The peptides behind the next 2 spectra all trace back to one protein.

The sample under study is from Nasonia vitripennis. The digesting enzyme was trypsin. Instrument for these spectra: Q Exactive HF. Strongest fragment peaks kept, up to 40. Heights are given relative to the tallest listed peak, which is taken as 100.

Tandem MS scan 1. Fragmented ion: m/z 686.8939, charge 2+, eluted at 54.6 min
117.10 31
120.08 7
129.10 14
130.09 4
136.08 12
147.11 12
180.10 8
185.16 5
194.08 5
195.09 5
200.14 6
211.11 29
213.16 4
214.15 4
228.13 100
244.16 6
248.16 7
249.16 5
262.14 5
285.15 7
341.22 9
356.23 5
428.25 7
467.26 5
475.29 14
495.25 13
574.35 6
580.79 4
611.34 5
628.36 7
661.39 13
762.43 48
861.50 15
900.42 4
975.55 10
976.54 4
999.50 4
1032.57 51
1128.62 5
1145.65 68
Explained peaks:
mz,ion
147.11,y1 +K
248.16,y2 +T
475.29,y4 +NL
574.35,y5 +V
661.39,y6 +S
762.43,y7 +T
861.50,y8 +V
975.55,y9 +N
1032.57,y10 +G
1145.65,y11 +L
228.13,b2 +VQ
341.22,b3 +L
129.10,y1-H2O
130.09,y1-NH3
1128.62,y11-NH3
628.36,y12-H2O^2
211.11,b2-NH3
495.25,b5-NH3
200.14,a2
285.15,internal LGN
428.25,internal VNLT
ID: VQLGNVTSVNLTK
Est. probability: 99%
Runners-up: n/a

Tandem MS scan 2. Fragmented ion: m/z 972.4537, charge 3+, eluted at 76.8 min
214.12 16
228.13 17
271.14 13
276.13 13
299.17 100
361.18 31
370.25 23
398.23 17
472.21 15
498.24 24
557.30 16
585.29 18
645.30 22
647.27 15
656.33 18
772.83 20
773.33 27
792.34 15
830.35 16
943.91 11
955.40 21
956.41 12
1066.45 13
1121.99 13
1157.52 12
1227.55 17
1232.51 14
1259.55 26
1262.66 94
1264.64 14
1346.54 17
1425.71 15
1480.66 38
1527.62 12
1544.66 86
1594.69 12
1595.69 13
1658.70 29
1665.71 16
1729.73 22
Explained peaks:
mz,ion
361.18,y3 +GER
498.24,y4 +H
645.30,y5 +F
792.34,y6 +M(+15.99)
955.40,y7 +Y
1232.51,y9 +NY
1346.54,y10 +N
1544.66,y12 +PT
772.83,y12^2
1658.70,y13 +N
1729.73,y14 +A
1121.99,y19^2
1157.52,y20^2 +A
1259.55,y22^2 +GF
299.17,b3 +ALN
398.23,b4 +V
1480.66,y12-CH4SO
1527.62,y12-NH3
1594.69,y13-CH4SO
1227.55,y22-CH4SO^2
585.29,b6-NH3
656.33,b7-NH3
214.12,internal NV
228.13,internal LN
271.14,internal NVG
276.13,internal GFA
773.33,y12^2 13C
1595.69,y13-CH4SO 13C
ID: ALNVGFALDEGVANPTNNYYM(+15.99)FHGER
Est. probability: 99%
Runners-up: n/a

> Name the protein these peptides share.
N-acyl-aliphatic-L-amino acid amidohydrolase (A0A7M7R4K2).

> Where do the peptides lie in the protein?
ALNVGFALDEGVANPTNNYYMFHGER (167-192), VQLGNVTSVNLTK (243-255).

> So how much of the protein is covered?
Together they cover 39 out of 401 residues (10%).